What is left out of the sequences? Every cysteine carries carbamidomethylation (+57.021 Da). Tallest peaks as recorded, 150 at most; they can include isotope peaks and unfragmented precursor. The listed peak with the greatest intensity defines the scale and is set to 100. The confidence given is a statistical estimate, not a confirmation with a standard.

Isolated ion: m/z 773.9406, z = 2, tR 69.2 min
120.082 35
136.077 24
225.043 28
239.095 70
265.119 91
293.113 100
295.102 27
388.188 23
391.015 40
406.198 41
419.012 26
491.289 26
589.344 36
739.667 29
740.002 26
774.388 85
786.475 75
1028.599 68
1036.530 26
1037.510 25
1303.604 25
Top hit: EYLIELGDAVVVVK (probable, 90%)
PTMs: none; Molecular formula: C72H119N15O22; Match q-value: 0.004; Order taken from the database: E1-Y2, E5-L6, G7-K14
Matched peaks: 293.113 (b2), 265.119 (a2), 786.475 (y8), 1028.599 (y10), 406.198 (b3), 136.077 (imm. Y), 388.188 (b3-H2O)

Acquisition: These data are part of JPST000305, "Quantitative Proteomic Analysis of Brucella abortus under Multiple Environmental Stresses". The sample was prepared from Brucella abortus. Brucella abortus was exposed for 3 h to seven single stresses (serum, nutrient starvation, acid/heat/salt/osmotic, peroxide/nitric oxide, oxygen deficiency, iron limitation, polymyxin B) and a combined multi-stress, then compared with a control grown in tryptic soy broth. Label-free proteomics quantified the proteome changes, with two biological and two technical replicates per condition. Cells were washed, sonicated in lysis buffer, then proteins were reduced, alkylated and trypsin-digested in solution. Nano-LC C18, 195 min gradient, Q Exactive HF, data-dependent top-15 HCD, label-free quantification with Proteome Discoverer/SEQUEST. Recorded for this sample: strain: 104-M; material: cells. Enzymatic digestion was performed using trypsin.